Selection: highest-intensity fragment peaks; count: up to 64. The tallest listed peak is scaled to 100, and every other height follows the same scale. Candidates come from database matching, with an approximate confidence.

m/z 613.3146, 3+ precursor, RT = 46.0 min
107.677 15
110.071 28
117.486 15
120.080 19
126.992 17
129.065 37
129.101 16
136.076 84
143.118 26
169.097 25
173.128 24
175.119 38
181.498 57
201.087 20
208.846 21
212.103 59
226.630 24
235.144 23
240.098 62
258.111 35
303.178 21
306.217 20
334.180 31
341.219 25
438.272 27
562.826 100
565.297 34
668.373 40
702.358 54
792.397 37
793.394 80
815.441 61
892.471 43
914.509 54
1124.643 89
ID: EQMNPNPIVLHTTTSR (confident, 99%)
Molecular formula: C77H128N24O26S | Calculated mass: 1836.9152 Da | Mass error: +3.7 ppm | Explained intensity: 48% | Bonds covered: 8 of 15 | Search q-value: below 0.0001 | From protein: Glucose-6-phosphate 1-dehydrogenase (TGME49_278830, A0A125YW58) | Position in protein: 279-294
Labelled peaks:
110.071: imm H
175.119: y1+
212.103: int NP
240.098: b2-H2O+
258.111: b2+
562.826: y10++
565.297: y5+
668.373: y12++
702.358: y6+
815.441: y7+
914.509: y8+
1124.643: y10+

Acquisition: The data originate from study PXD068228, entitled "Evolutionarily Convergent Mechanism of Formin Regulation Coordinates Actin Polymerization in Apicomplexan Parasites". Species: Toxoplasma gondii ME49. Sample details: strain: ME49; extract: in-gel tryptic digest. The enzyme used for digestion was trypsin. The mass spectrometer was Orbitrap Eclipse.